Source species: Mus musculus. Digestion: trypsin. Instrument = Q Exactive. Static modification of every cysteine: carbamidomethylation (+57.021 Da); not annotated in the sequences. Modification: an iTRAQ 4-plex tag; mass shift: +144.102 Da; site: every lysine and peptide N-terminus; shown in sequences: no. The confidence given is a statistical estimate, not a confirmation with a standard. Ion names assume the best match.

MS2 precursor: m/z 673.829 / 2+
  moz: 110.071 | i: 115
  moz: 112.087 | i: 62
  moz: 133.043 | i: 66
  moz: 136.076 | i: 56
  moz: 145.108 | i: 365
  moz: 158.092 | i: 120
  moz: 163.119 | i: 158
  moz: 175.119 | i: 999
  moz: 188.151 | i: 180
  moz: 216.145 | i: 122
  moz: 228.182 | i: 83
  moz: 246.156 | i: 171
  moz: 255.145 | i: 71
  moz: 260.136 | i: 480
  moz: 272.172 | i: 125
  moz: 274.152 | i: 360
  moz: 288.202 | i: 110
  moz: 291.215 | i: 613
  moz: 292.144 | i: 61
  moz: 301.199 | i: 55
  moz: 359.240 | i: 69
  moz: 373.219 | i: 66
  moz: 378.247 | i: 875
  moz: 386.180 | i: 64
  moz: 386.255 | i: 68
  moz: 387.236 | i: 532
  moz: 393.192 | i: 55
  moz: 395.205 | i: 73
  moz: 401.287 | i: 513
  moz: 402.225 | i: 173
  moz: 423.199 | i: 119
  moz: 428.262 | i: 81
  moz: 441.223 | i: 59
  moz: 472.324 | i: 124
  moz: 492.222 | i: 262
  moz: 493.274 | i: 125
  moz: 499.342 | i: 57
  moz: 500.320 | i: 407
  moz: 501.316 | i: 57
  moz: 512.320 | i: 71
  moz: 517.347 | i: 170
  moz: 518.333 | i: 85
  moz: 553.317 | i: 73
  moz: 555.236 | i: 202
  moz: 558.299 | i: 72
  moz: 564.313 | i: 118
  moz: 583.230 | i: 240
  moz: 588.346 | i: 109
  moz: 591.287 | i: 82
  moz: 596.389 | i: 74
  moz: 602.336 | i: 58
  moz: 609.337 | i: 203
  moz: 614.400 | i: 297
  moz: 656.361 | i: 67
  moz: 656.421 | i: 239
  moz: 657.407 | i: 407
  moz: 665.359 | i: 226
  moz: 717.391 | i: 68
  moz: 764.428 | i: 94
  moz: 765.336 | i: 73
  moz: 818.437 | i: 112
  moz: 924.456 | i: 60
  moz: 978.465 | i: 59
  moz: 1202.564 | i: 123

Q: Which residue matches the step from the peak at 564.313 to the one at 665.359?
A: With a residue mass of 101.048, threonine (T) matches the gap of 101.046.

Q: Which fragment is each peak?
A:
  133.043 imm C(cam)
  136.076 imm Y
  145.108 tag ion
  260.136 b1+
  291.215 y1+
  378.247 y2+
  395.205 a2+
  423.199 b2+
  493.274 y3+
  555.236 a3+
  564.313 y4+
  583.230 b3+
  665.359 y5+
  764.428 y6+
  765.336 b5-H2O+
  924.456 y7+

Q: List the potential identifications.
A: DYCVTAN[Deamidated]SK
Est. probability: 0.99